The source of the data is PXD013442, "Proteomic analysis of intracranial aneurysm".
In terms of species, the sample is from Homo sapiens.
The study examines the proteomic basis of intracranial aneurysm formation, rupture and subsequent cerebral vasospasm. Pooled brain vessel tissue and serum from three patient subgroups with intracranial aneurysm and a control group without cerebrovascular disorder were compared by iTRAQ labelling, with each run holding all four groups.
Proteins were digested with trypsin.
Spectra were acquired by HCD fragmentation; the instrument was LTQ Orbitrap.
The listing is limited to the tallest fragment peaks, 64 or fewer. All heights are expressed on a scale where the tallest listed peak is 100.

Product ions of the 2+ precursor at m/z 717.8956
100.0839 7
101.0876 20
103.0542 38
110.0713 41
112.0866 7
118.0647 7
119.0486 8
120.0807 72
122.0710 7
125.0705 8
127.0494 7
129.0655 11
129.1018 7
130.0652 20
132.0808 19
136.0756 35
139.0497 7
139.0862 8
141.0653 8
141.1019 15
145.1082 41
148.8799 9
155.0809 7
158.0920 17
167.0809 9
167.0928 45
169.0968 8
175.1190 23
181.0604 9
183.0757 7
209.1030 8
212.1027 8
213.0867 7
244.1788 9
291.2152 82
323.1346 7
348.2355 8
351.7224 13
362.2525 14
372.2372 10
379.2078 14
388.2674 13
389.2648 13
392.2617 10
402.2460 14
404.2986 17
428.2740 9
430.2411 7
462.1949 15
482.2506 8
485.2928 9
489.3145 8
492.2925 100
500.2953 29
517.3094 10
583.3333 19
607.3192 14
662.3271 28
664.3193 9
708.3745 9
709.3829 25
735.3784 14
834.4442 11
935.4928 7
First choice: [+144.1021]-VQQTVQDLFGR (confidence 0.99)
Monoisotopic mass: 1433.7749 Da | Explained intensity: 37% | Source protein: Stress-70 protein, mitochondrial (HSPA9, P38646) | Organism: Homo sapiens | Observed mass: 1433.777 Da | Stretches of unproven order: F9-G10
Annotated peaks: {"492.29": "y4", "120.08": "immonium F", "145.11": "tag ion", "500.30": "b3", "709.38": "precursor-NH3^2", "175.12": "y1", "583.33": "b4-H2O", "158.09": "y1-NH3", "607.32": "y5", "379.21": "y3", "735.38": "y6", "834.44": "y7", "372.24": "b2", "244.18": "b1", "112.09": "immonium R-NH3", "935.49": "y8"}